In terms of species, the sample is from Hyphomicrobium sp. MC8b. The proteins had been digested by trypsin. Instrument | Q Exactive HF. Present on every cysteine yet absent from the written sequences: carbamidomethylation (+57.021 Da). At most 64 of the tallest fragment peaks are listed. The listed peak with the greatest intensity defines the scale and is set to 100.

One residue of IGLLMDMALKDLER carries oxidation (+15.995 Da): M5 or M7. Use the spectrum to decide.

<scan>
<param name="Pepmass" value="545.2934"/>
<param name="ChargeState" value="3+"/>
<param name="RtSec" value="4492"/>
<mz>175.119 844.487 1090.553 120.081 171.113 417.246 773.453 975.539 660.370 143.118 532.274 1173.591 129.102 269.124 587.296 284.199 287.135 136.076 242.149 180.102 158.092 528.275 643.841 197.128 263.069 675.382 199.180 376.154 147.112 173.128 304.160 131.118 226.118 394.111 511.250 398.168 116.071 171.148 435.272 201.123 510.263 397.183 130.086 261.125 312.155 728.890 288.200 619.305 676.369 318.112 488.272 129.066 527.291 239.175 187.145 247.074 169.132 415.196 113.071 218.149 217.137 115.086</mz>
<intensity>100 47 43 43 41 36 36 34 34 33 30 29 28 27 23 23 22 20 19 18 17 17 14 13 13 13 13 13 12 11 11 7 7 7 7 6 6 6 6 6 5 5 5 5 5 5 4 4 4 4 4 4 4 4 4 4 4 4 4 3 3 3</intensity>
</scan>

Site: M5. Peptide: IGLLM(+15.99)DMALKDLER. With the modification on M5 there is a fit to y8++ at 488.272, y8 at 975.539 and y9 at 1090.553; with it on M7 there is not.

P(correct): 99%
Matched peaks: 175.12 y1, 304.16 y2, 417.25 y3, 532.27 y4, 660.37 y5, 773.45 y6, 844.49 y7, 975.54 y8, 488.27 y8++, 1090.55 y9, 619.31 y10++, 171.11 b2, 284.20 b3, 158.09 y1-NH3, 287.14 y2-NH3, 1173.59 y10-CH4SO, 143.12 a2, 247.07 int(DM), 261.13 int(LM(+15.99)), 263.07 int(M(+15.99)D), 318.11 int(DMA), 376.15 int(LM(+15.99)D), 394.11 int(M(+15.99)DM)